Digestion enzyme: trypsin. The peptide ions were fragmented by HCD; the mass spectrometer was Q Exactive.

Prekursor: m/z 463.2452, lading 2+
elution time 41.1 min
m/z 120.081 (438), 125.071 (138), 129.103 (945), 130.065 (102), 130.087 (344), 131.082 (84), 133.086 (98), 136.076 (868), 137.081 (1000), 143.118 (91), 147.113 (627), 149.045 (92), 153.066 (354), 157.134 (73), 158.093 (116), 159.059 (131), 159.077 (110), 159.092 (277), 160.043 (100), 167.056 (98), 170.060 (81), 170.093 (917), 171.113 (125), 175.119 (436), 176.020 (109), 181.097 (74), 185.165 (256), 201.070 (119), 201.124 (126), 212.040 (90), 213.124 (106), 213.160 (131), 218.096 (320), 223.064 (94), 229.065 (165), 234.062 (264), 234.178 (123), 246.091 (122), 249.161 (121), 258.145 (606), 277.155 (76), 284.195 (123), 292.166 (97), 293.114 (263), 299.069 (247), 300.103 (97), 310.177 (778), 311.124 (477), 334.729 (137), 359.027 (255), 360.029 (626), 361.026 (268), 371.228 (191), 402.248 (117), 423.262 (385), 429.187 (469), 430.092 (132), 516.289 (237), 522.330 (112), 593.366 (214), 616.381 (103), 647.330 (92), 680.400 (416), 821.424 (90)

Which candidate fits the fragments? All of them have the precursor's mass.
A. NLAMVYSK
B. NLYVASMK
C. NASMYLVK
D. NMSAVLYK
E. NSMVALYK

Option: D; peptide: NMSAVLYK.

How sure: 99%
Fragment annotation:
  129.103 y(1)-18
  130.087 y(1)-17
  136.076 Imm-Y
  147.113 y(1)
  218.096 a(2)
  229.065 b(2)-17
  246.091 b(2)
  258.145 internal SAV
  284.195 internal AVL
  292.166 y(2)-18
  310.177 y(2)
  371.228 internal SAVL
  423.262 y(3)
  522.330 y(4)
  593.366 y(5)
  680.400 y(6)